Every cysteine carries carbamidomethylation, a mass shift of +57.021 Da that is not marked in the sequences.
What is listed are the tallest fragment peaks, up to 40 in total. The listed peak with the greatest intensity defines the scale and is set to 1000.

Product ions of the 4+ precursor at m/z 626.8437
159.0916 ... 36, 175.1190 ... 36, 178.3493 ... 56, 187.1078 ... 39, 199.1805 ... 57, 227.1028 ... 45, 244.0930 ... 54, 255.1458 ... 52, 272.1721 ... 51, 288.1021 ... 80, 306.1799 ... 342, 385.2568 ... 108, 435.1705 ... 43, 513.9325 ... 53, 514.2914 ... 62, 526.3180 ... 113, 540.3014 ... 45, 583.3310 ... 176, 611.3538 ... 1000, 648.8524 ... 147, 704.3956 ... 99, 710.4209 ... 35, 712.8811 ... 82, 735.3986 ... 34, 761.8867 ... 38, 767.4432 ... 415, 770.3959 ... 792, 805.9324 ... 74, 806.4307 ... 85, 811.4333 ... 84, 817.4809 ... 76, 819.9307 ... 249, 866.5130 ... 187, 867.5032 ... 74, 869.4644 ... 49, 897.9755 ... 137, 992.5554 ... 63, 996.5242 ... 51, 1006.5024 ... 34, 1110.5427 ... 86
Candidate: GIMKPRPVSQAMQDVVGVPEIPR (99%)
Matched intensity: 77%; Cleavages seen: 11 of 22; Stretches of unproven order: G1-A11, P19-E20
Fragment assignments: [(611.3538, "y5"), (770.3959, "b14²⁺"), (767.4432, "y7"), (306.1799, "y5²⁺"), (819.9307, "b15²⁺"), (866.5130, "y8"), (583.3310, "b11²⁺"), (648.8524, "b12²⁺"), (897.9755, "b17²⁺"), (385.2568, "y3"), (712.8811, "b13²⁺"), (244.0930, "int(QD)"), (513.9325, "b14³⁺"), (255.1458, "y2-NH3"), (272.1721, "y2"), (869.4644, "b16²⁺"), (227.1028, "int(PE)"), (187.1078, "int(VS)"), (761.8867, "b14-NH3²⁺"), (175.1190, "y1"), (710.4209, "y6")]

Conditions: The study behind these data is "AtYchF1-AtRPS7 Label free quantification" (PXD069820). Source organism: Arabidopsis thaliana. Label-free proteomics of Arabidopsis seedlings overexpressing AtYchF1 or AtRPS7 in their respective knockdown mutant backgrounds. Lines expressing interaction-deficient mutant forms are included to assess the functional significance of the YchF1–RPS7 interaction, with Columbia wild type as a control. The sample: material: whole seedlings; time: 11 days old. Enzymatic digestion was performed using trypsin. Recorded with HCD fragmentation (instrument: Orbitrap Fusion Lumos).